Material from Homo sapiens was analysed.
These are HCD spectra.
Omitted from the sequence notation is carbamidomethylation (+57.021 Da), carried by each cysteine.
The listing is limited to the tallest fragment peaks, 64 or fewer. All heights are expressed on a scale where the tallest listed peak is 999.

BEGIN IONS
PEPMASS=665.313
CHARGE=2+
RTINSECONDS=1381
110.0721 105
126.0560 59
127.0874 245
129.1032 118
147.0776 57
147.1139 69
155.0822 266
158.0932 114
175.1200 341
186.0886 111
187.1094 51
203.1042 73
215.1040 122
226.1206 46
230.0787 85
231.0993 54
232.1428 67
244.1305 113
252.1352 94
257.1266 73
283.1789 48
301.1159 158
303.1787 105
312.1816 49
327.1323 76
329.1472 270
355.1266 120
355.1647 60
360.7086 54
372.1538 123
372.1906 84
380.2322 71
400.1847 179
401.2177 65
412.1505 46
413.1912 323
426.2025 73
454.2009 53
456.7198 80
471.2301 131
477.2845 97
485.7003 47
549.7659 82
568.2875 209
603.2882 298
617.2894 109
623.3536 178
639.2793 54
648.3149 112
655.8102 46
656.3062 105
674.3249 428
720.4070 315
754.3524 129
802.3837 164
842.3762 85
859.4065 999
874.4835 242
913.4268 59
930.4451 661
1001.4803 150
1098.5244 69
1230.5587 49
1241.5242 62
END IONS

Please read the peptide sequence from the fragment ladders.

The precursor at m/z 665.313, charge 2+, has a neutral mass of 1328.611 Da.

With water plus a proton (19.018) as the starting point, the y ladder from the C-terminus reads:
y1 175.1200: +156.1022 = R
y2 232.1428: +57.0228 = G
y3 303.1787: +71.0359 = A
y(n) 603.2882: +300.1095 = a gap, perhaps H + Y, or N + W
y(n) 674.3249: +71.0367 = A
y(n) 802.3837: +128.0588 = Q
y(n) 859.4065: +57.0228 = G
y(n) 930.4451: +71.0386 = A
y(n) 1001.4803: +71.0352 = A
y(n) 1230.5587: +229.0784 = a gap, perhaps D + N
Spacing between the final y ion and MH+: 99.06 = V

Take a proton (1.007) as the start and read the b series from the N-terminus:
b2 215.1040: +214.0967 = a gap, perhaps D + V
b3 329.1472: +114.0432 = N
b4 400.1847: +71.0375 = A
b(n) 656.3062: +256.1215 = tentatively Q + Q

Between the cleavages of b 215.1040 and y 1230.5587, by the precursor mass: 115.04 = D

The steps fix VDNAAGQA(300.1095 Da)AGR, where a mass stands for residues that they leave open.

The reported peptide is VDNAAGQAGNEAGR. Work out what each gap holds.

- GNE: calculated 300.107, observed 300.1095
Calculated mass 1328.607 Da; observed 1328.611 Da.

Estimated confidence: very high
Interpreted peaks:
- y1, 175.1200
- y2, 232.1428
- y3, 303.1787
- y6, 603.2882
- y7, 674.3249
- y8, 802.3837
- y9, 859.4065
- y10, 930.4451
- y11, 1001.4803
- y13, 1230.5587
- b2, 215.1040
- b3, 329.1472
- b4, 400.1847
- b7, 656.3062
- y1-NH3, 158.0932
- y9-NH3, 842.3762
- y10-H2O(2+), 456.7198
- b5-NH3, 454.2009
- b7-NH3, 639.2793
- a2, 187.1094
- a4, 372.1906
- int(NA), 186.0886
- int(DN), 230.0787
- int(NAA), 257.1266
- int(DNA), 301.1159
- int(DNAA), 372.1538